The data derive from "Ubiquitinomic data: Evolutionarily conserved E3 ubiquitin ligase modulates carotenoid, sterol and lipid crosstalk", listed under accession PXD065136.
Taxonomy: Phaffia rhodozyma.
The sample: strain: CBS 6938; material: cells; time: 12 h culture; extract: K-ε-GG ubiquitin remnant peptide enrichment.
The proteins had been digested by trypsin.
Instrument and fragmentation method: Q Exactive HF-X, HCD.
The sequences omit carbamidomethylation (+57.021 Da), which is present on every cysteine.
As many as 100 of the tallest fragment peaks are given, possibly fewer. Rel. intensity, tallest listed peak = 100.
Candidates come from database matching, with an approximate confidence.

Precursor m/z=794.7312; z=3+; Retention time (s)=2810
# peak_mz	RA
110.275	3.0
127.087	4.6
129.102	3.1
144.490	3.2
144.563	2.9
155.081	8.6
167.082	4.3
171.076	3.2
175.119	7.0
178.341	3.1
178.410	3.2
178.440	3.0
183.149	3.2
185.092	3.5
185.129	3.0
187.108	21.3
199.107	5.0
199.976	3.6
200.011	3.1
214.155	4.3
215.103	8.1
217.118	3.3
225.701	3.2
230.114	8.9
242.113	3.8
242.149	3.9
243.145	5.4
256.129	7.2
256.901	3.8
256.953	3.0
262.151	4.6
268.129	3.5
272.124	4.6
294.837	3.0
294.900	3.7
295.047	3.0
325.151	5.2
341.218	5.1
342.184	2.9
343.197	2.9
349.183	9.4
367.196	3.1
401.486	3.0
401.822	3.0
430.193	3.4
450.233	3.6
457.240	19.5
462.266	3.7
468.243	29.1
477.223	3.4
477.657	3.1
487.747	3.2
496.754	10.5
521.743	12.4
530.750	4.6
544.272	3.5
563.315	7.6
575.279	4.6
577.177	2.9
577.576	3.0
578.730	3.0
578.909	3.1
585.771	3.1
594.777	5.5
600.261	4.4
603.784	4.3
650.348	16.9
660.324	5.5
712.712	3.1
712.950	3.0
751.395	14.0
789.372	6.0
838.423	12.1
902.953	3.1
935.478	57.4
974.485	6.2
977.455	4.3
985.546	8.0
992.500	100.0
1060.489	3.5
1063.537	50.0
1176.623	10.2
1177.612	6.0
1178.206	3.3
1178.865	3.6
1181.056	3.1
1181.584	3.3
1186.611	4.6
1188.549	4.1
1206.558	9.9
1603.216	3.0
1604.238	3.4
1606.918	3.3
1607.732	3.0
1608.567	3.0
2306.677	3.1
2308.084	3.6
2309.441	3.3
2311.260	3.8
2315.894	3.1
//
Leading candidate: DVK(gg)SSSASTTQLAGPSTSTLSSR
Assignment confidence: firm
Other possibilities: none close
Precursor error: +2.0 ppm | Intensity explained: 69% | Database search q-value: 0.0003 | Protein: HLH transcription factor EBF/Olf-1 and related DNA binding proteins (A0A0F7SPP8) | Position in protein: 1353-1375 | Taxon: Phaffia rhodozyma | Observed mass: 2381.172 Da
Fragment assignments:
m/z 175.119: y1
m/z 262.151: y2
m/z 349.183: y3
m/z 462.266: y4
m/z 563.315: y5
m/z 650.348: y6
m/z 751.395: y7
m/z 838.423: y8
m/z 935.478: y9
m/z 468.243: y9(2+)
m/z 992.500: y10
m/z 496.754: y10(2+)
m/z 1063.537: y11
m/z 1176.623: y12
m/z 215.103: b2
m/z 457.240: b3
m/z 544.272: b4
m/z 789.372: b7
m/z 977.455: b9
m/z 1206.558: b11
m/z 603.784: b11(2+)
m/z 660.324: b12(2+)
m/z 367.196: y7-H2O(2+)
m/z 974.485: y10-H2O
m/z 487.747: y10-H2O(2+)
m/z 430.193: b8-NH3(2+)
m/z 1060.489: b10-H2O
m/z 530.750: b10-H2O(2+)
m/z 1188.549: b11-H2O
m/z 594.777: b11-H2O(2+)
m/z 187.108: a2
m/z 127.087: internal-GP-CO
m/z 155.081: internal-GP
m/z 167.082: internal-PS-H2O
m/z 185.092: internal-PS
m/z 185.129: internal-LA
m/z 214.155: internal-QL-CO
m/z 230.114: internal-TQ
m/z 242.113: internal-GPS
m/z 242.149: internal-QL
m/z 343.197: internal-TQL